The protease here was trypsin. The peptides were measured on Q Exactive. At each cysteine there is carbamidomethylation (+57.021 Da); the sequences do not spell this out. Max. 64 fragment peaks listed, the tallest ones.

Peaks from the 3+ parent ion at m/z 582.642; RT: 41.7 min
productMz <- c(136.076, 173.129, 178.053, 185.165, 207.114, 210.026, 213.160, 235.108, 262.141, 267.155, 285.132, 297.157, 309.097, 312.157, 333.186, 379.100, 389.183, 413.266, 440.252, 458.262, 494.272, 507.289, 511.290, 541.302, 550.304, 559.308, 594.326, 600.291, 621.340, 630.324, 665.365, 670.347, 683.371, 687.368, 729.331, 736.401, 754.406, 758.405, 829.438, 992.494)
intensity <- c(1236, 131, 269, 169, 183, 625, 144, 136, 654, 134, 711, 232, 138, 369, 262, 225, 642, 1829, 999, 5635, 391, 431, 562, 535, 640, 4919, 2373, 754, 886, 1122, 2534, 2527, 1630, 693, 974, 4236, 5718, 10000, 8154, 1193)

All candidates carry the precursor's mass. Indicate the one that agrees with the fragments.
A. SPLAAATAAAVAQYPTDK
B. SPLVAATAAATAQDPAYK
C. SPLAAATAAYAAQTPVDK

SPLAAATAAYAAQTPVDK, labeled C. Counting the matched b and y ions gives 7 for A, 0 for B and 11 for C.

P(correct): 0.99
Peak labels:
758.405 y7
829.438 y8
754.406 b9
458.262 y4
559.308 y5
736.401 b9-H2O
665.365 b8-H2O
670.347 y6-NH3
594.326 b7-H2O
683.371 b8
136.076 imm(Y)
992.494 y9
440.252 b5
687.368 y6
262.141 y2
511.290 b6
541.302 y5-H2O
312.157 internal PVD
207.114 internal AY-CO
235.108 internal AY